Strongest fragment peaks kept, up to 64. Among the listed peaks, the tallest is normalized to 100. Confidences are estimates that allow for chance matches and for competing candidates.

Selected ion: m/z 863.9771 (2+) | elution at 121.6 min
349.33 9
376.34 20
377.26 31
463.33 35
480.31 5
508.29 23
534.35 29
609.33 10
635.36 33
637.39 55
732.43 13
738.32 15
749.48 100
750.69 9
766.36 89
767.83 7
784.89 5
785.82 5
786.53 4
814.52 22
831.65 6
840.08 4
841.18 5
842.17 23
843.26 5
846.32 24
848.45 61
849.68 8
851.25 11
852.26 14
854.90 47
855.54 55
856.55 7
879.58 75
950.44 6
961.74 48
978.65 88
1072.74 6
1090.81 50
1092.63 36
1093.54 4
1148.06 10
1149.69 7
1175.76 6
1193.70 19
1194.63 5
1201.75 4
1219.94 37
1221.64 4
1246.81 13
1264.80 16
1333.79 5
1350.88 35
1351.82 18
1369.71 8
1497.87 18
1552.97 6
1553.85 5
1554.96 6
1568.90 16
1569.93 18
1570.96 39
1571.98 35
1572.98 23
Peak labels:
376.34: y(1) +K(tmt)
463.33: y(2) +S
534.35: y(3) +A
635.36: y(4) +T
749.48: y(5) +N
848.45: y(6) +V
961.74: y(7) +L
1090.81: y(8) +E
1219.94: y(9) +E
1350.88: y(10) +M
377.26: b(1) +(tmt)-F
508.29: b(2) +M
637.39: b(3) +E
766.36: b(4) +E
879.58: b(5) +L
978.65: b(6) +V
1092.63: b(7) +N
1193.70: b(8) +T
1264.80: b(9) +A
732.43: y(5)-NH3
831.65: y(6)-NH3
1072.74: y(8)-H2O
1201.75: y(9)-H2O
1175.76: b(8)-H2O
1246.81: b(9)-H2O
349.33: a(1)
480.31: a(2)
609.33: a(3)
738.32: a(4)
854.90: parent-H2O++
1093.54: b(7) iso1
1194.63: b(8) iso1
Best hit: (tmt)-FMEELVNTASK(tmt)
Match confidence: near certain, 99%
Formula: C71[13C]8H129N15[15N]2O23S
Monoisotopic mass: 1725.9377 Da
Backbone bonds with an ion: 10 of 10
Protein: superoxide dismutase (PAPYR_9080, A0ABQ8UBS5)
Order taken from the database: none

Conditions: Species sampled: Paratrimastix pyriformis. Conditions of this sample: material: cells; tmt channels: differential centrifugation subcellular fractions (LOPIT). Protease for the digest: trypsin. Instrument and fragmentation method: Orbitrap Fusion, CID. MS2 resolution: low (0.5 m/z tolerance).